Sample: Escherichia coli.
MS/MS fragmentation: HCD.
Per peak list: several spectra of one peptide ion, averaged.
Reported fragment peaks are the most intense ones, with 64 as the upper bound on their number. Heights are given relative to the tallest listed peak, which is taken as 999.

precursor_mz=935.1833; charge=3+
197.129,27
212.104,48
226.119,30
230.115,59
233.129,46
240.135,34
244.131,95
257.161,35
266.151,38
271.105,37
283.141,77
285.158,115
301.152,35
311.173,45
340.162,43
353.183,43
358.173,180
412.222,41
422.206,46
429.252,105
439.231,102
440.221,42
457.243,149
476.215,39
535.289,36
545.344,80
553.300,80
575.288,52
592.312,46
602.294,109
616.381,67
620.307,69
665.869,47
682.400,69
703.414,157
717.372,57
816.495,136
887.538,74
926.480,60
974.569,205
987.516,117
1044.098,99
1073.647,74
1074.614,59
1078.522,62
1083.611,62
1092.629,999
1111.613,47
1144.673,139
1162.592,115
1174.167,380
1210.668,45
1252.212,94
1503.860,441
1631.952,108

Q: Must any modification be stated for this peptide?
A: Negative.

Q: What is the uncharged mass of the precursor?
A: The expression (m/z − 1.00728) × 3 evaluates to 2802.528 Da.

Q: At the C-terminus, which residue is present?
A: It is arginine (R).

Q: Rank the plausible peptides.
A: ATQGVYPPASTVKPYVAVSALSAGVITR
Match confidence: 99%

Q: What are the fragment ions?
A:
| m/z | ion |
|---|---|
| 1092.629 | y22^2+ |
| 1503.860 | y15 |
| 1174.167 | y23^2+ |
| 974.569 | y10 |
| 358.173 | b4 |
| 703.414 | y7 |
| 457.243 | b5 |
| 1144.673 | y12 |
| 816.495 | y8 |
| 285.158 | QGV internal |
| 602.294 | b6-H2O |
| 1631.952 | y16 |
| 429.252 | a5 |
| 439.231 | b5-H2O |
| 1044.098 | y21^2+ |
| 1252.212 | y25^2+ |
| 545.344 | y5 |
| 553.300 | PPASTV internal |
| 283.141 | b3-H2O |
| 1073.647 | y11 |
| 887.538 | y9 |
| 620.307 | b6 |
| 616.381 | y6 |
| 230.115 | TQ internal |
| 212.104 | TQ-H2O internal |
| 592.312 | a6 |
| 340.162 | b4-H2O |
| 353.183 | PPAS internal |
| 440.221 | b5-NH3 |
| 266.151 | PPA internal |
| 301.152 | b3 |

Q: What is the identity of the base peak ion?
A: It is y22^2+ at m/z 1092.629: the last 22 residues (PPASTVKPYVAVSALSAGVITR), charge 2+.